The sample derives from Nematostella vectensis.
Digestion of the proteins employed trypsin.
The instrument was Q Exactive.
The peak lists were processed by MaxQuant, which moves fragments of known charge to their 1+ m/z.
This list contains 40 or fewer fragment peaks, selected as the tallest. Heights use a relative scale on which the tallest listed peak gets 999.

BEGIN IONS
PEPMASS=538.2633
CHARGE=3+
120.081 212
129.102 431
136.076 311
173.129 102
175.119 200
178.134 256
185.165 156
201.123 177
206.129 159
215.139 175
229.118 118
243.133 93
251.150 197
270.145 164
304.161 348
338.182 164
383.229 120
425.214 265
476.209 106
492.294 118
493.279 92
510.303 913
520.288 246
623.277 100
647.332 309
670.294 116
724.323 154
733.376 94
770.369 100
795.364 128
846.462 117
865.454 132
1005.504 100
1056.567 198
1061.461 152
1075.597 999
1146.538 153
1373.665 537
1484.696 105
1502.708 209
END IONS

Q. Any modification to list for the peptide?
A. No modifications to list.

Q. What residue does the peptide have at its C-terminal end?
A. R (arginine).

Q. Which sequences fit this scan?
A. YKLFHEATFGDER
How sure: 98%

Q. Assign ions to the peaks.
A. y1 = 175.12, y2 = 304.16, y4 = 476.21, y5 = 623.28, y6 = 724.32, y7 = 795.36, y9 = 1061.46, imm(F) = 120.08, imm(Y) = 136.08

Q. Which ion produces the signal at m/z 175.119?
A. m/z 175.119 corresponds to y1, i.e. the last residue (R), charge 1+.

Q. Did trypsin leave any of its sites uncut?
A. The count is 1, after K2.

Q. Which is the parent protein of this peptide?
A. K Homology domain-containing protein (NEMVEDRAFT_v1g211503, A7SFJ6), residues 68 to 80.

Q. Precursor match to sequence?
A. The calculated m/z equals 538.2633; accordingly, the error equals -0.1 ppm.